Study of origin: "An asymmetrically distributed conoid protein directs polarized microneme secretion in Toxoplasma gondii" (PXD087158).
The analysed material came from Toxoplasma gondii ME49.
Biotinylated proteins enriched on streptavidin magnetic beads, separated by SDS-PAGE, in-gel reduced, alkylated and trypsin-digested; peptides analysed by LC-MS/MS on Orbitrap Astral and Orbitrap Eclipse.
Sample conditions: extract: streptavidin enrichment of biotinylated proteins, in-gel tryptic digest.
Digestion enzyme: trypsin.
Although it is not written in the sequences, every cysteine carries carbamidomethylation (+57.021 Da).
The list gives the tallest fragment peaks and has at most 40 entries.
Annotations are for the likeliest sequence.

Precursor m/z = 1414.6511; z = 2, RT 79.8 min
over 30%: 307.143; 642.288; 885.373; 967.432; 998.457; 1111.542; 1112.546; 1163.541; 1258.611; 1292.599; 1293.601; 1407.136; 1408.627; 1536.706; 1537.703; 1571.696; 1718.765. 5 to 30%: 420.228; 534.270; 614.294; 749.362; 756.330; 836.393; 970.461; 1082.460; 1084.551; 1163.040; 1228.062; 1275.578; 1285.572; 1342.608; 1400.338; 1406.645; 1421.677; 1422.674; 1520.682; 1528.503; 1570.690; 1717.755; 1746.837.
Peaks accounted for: y2 (307.143) | y3 (420.228) | y4 (534.270) | a5 (614.294) | b5 (642.288) | y6 (749.362) | b6 (756.330) | y7 (836.393) | b7 (885.373) | y8 (967.432) | a8 (970.461) | b8 (998.457) | y9 (1082.460) | b9 (1111.542) | b9 iso1 (1112.546) | b10 (1258.611) | y11-NH3 (1275.578) | y11 (1292.599) | y11 iso1 (1293.601) | b11 (1421.677) | b11 iso1 (1422.674) | b12 (1536.706) | y13 (1570.690) | y13 iso1 (1571.696) | y14 (1717.755) | y14 iso1 (1718.765) | b14 (1746.837)
Matches:
1. FIDEHNELLFYDPLDMSSQNICK (prob. 99%)
Monoisotopic mass: 2827.2833 Da
Explained intensity: 70%
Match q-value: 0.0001
Taxon: Toxoplasma gondii
Precursor neutral mass: 2827.288 Da
Order not shown by the fragments: F1-H5, P13-L14, S18-Q19, C22-K23